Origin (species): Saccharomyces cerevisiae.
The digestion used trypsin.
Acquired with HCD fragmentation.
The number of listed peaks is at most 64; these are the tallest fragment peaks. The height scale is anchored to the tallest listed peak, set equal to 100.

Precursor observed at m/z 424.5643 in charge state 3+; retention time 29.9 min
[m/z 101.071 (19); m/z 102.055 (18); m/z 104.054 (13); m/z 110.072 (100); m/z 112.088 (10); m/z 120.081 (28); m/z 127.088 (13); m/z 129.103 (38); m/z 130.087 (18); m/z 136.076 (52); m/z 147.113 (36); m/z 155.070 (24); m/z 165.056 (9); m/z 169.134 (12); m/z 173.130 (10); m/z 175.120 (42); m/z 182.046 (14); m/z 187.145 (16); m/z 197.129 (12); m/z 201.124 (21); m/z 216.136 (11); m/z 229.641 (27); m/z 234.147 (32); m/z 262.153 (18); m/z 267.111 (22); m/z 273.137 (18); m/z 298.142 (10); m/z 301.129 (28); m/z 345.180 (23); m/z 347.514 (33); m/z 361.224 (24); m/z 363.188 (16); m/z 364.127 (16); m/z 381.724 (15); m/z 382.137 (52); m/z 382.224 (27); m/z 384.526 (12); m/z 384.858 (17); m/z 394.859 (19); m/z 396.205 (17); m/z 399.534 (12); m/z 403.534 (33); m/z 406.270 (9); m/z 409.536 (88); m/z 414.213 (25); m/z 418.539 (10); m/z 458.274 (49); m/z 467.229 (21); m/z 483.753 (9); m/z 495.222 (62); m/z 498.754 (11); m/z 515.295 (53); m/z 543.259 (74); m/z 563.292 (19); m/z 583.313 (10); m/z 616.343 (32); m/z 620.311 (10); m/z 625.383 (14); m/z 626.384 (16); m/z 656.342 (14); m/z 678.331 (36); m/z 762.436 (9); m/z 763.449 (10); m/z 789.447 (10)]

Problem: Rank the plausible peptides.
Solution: HYLEITGPVSR
How sure: 0.99

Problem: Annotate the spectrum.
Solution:
102.055,immonium E
110.072,immonium H
112.088,immonium R-NH3
136.076,immonium Y
175.120,y1
229.641,y4²⁺
262.153,y2
273.137,a2
301.129,b2
361.224,y3
396.205,b3-H2O
414.213,b3
458.274,y4
515.295,y5
543.259,b4
616.343,y6
656.342,b5

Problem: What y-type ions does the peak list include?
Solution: y1, y2, y3, y4, y5 and y6.

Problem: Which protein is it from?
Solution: NADPH--cytochrome P450 reductase (NCP1, P16603), residues 358 to 368.